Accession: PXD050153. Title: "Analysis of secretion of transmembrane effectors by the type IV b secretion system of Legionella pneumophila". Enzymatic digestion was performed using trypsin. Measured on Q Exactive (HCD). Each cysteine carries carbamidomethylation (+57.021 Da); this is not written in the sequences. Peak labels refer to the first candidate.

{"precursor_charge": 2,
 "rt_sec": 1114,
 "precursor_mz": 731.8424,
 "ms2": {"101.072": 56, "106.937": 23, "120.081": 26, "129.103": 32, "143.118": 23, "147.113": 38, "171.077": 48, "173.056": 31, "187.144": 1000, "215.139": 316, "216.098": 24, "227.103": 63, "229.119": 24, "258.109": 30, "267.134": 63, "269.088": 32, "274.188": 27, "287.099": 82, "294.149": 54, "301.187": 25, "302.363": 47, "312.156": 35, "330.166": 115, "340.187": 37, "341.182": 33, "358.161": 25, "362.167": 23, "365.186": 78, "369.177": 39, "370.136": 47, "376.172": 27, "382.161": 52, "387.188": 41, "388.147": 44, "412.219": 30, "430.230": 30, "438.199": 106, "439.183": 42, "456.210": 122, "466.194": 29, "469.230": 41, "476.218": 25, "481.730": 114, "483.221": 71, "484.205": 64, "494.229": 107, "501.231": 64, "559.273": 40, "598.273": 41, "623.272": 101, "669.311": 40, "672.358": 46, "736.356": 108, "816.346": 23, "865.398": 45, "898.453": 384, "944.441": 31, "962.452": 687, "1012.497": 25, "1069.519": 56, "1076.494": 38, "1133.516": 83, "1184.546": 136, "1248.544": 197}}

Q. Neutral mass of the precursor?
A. 1461.670 Da, where the mass equals 2 times (m/z − 1.00728).

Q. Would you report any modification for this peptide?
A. Yes. Modification entry: oxidation on M12.

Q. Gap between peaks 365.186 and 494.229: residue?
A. Gap 129.043: glutamate (E), residue mass 129.043.

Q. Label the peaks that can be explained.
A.
a2+: 187.144
y8+: 962.452
y8-CH4SO+: 898.453
b2+: 215.139
y11+: 1248.544
y11-CH4SO+: 1184.546
b3+: 330.166
y8++: 481.730
y6+: 736.356
y4+: 494.229
y5+: 623.272
y10+: 1133.516
int DGN: 287.099
y3+: 365.186
b5-H2O+: 483.221
b5-NH3+: 484.205
b5+: 501.231
int PE: 227.103
y10-CH4SO+: 1069.519
y2+: 294.149
y6-CH4SO+: 672.358
y7+: 865.398
b4+: 387.188
int PELE: 469.230
int PELEE: 598.273
int PELEEA: 669.311
y5-CH4SO+: 559.273
b4-H2O+: 369.177
y9+: 1076.494
y1+: 147.113
int PEL: 340.187
b3-H2O+: 312.156
y1-H2O+: 129.103
y8-H2O+: 944.441
int DG: 173.056
y4-CH4SO+: 430.230
y4-H2O+: 476.218
y9-CH4SO+: 1012.497
y3-CH4SO+: 301.187
int LD: 229.119

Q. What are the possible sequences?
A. TLDGNPELEEAM(+15.99)K
Conf.: 99%

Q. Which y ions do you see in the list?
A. y1, y2, y3, y4, y5, y6, y7, y8, y9, y10 and y11.

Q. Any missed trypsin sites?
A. No.

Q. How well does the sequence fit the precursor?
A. Theory gives m/z 731.8401; the error is then +3.1 ppm.

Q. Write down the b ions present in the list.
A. b2, b3, b4 and b5.